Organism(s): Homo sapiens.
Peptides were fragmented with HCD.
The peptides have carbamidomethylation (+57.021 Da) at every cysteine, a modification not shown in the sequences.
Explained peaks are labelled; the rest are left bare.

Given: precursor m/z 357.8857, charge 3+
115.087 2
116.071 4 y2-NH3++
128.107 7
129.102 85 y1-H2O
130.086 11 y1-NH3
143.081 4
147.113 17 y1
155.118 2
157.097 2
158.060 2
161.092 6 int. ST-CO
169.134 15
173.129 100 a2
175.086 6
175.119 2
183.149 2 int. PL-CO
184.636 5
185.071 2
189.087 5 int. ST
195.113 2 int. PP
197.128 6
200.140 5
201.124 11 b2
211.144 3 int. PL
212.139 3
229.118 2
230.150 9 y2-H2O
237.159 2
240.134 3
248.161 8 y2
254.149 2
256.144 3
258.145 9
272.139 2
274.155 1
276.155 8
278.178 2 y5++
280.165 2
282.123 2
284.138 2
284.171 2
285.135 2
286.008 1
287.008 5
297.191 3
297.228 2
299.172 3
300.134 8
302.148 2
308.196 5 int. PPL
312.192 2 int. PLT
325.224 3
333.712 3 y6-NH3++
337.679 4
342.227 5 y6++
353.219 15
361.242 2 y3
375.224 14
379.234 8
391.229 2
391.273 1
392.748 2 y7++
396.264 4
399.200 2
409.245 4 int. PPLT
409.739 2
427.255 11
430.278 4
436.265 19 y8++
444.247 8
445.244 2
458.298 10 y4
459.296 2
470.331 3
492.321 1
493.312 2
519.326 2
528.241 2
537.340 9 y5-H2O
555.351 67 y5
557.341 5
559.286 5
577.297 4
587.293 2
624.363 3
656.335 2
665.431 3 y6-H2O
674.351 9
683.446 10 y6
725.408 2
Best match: SISTKPPLTK
Assignment confidence: firm
Formula: C48H86N12O15
Monoisotopic mass: 1070.6336 Da
Backbone bonds with an ion: 8 of 9
Measured neutral mass: 1070.635 Da